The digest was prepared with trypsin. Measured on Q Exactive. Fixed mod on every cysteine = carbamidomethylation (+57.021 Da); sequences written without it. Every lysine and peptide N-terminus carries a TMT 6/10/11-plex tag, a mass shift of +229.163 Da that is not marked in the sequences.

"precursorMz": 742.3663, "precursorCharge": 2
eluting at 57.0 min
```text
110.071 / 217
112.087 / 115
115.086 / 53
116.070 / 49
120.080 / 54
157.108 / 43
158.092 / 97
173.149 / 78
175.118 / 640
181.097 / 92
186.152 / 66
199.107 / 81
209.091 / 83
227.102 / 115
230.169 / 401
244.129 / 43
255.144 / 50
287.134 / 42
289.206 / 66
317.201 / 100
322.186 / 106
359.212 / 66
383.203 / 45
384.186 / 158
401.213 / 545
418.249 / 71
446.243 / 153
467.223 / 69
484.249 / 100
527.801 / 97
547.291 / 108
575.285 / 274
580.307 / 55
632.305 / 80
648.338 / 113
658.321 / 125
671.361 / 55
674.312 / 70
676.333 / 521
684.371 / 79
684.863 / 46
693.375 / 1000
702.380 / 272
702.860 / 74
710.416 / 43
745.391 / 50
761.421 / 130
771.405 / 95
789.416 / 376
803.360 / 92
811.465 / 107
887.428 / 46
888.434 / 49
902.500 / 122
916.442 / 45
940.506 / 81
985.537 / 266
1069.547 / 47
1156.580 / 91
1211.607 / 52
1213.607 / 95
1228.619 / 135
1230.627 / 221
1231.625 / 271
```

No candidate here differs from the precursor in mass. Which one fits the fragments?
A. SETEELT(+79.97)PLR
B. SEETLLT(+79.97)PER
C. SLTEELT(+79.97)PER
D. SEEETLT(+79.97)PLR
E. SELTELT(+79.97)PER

(B)
Count the b and y ions that match: 5 for A, 8 for B, 5 for C, 4 for D and 6 for E.

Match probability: 99%
What each peak is: 175.118: y1 | 401.213: y3 | 317.201: b1 | 446.243: b2 | 575.285: b3 | 676.333: b4 | 789.416: b5 | 902.500: b6 | 157.108: y1-H2O | 158.092: y1-NH3 | 287.134: y2-NH3 | 383.203: y3-H2O | 384.186: y3-NH3 | 484.249: y4-H3PO4 | 710.416: y6-H3PO4 | 811.465: y7-H3PO4 | 940.506: y8-H3PO4 | 1069.547: y9-H3PO4 | 658.321: b4-H2O | 771.405: b5-H2O | 985.537: b7-H3PO4 | 289.206: a1 | 418.249: a2 | 547.291: a3 | 648.338: a4 | 761.421: a5 | 693.375: precursor-H3PO4++ | 199.107: internal PE-CO | 209.091: internal PE-H2O | 227.102: internal PE | 112.087: imm. R-NH3 | 230.169: cleaved tag